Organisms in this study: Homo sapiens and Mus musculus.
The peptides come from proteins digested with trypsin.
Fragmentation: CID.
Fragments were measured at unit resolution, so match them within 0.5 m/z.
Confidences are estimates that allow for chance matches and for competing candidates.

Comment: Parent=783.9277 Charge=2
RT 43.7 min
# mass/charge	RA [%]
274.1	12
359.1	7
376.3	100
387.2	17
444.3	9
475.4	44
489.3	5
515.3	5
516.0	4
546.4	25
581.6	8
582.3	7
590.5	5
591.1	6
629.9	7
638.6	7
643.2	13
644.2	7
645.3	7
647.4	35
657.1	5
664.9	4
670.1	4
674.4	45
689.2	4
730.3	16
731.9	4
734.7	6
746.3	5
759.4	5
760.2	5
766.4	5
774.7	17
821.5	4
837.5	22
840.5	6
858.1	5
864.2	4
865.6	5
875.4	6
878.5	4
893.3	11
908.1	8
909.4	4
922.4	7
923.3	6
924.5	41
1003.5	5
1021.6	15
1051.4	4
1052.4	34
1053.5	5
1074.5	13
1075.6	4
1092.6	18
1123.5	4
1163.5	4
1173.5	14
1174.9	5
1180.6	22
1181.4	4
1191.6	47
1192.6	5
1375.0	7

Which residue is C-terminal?
That is lysine (K).

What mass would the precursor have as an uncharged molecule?
First m/z − 1.00728, then × 2: 1565.841 Da.

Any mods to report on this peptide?
Yes. The peptide carries the following: a TMT 6/10/11-plex tag on K11.

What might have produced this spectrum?
SWLQQSYQAVK(+229.16)
Estimated probability: 99%

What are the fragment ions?
y1+: 376.3
b10+: 1191.6
y4+: 674.4
y2+: 475.4
y6+: 924.5
y9++: 647.4
y7+: 1052.4
y3+: 546.4
y8+: 1180.6
y5+: 837.5
b9+: 1092.6
b3+: 387.2
parent-H2O++: 774.7
b6+: 730.3
b8+: 1021.6
b10-H2O+: 1173.5
b9-H2O+: 1074.5
b5+: 643.2
b2+: 274.1
b7+: 893.3
b5+ iso1: 644.2
b7-H2O+: 875.4
y7+ iso1: 1053.5
b10+ iso1: 1192.6
b4+: 515.3
b8-H2O+: 1003.5
b9-H2O+ iso1: 1075.6

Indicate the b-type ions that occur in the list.
b2, b3, b4, b5, b6, b7, b8, b9 and b10.

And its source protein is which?
BSD domain-containing protein 1 (BSDC1, Q9NW68, Homo sapiens), residues 12 to 22; number of other genes with the same peptide: 1.